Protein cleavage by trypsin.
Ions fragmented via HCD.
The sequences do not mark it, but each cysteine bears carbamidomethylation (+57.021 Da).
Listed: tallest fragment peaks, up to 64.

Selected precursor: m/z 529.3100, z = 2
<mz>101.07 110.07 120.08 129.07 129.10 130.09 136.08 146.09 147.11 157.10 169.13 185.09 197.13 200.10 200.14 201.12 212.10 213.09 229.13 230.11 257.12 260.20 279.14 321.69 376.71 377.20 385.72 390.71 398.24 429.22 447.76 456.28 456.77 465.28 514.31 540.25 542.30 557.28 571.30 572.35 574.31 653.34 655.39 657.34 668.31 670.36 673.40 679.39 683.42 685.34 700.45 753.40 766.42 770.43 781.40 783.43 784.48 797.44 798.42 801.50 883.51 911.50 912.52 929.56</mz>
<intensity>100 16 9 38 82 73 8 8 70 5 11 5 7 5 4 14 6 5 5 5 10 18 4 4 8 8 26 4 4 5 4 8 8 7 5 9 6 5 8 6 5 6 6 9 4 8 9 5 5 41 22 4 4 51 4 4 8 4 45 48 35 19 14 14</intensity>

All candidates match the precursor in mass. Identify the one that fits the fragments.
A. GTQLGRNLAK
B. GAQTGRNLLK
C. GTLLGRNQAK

B.

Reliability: near certain
Peak assignments:
147.11 → y1
260.20 → y2
700.45 → y6
801.50 → y7
929.56 → y8
465.28 → y8 2+
129.07 → b2
257.12 → b3
571.30 → b6
685.34 → b7
798.42 → b8
911.50 → b9
129.10 → y1-H2O
130.09 → y1-NH3
683.42 → y6-NH3
912.52 → y8-NH3
456.28 → y8-H2O 2+
456.77 → y8-NH3 2+
668.31 → b7-NH3
781.40 → b8-NH3
390.71 → b8-H2O 2+
101.07 → a2
229.13 → a3
657.34 → a7
770.43 → a8
883.51 → a9
200.10 → int(AQ)
212.10 → int(QT-H2O)
230.11 → int(QT)
429.22 → int(TGRN)